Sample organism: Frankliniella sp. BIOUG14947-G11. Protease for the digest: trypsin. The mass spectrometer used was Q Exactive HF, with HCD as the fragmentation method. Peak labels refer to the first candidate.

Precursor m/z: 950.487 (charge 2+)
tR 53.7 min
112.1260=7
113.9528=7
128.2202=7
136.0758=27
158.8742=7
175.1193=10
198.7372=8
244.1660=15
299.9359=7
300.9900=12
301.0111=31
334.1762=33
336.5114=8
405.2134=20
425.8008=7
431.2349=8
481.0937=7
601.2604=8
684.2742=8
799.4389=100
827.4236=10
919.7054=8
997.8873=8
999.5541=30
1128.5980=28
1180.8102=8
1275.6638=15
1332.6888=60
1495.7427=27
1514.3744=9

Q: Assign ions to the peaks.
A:
mz,ion
175.1193,y1+ +R
431.2349,y3+ +QQ
799.4389,y7+
999.5541,y8+ +K(lac)
1128.5980,y9+ +E
1275.6638,y10+ +F
1332.6888,y11+ +G
1495.7427,y12+ +Y
334.1762,b3+ +GIY
405.2134,b4+ +A
136.0758,imm(Y)

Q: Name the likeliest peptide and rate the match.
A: {"GIYAYGFEK(lac)PSAIQQR": "90%"}

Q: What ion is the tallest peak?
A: Ion: y7+. m/z: 799.4389. Corresponds to the last 7 residues (PSAIQQR), charge 1+.

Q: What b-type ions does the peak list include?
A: b3 and b4.

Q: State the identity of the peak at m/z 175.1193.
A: That's y1+ at m/z 175.1193, in other words the last residue (R), charge 1+.

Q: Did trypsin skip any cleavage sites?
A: The peptide contains none.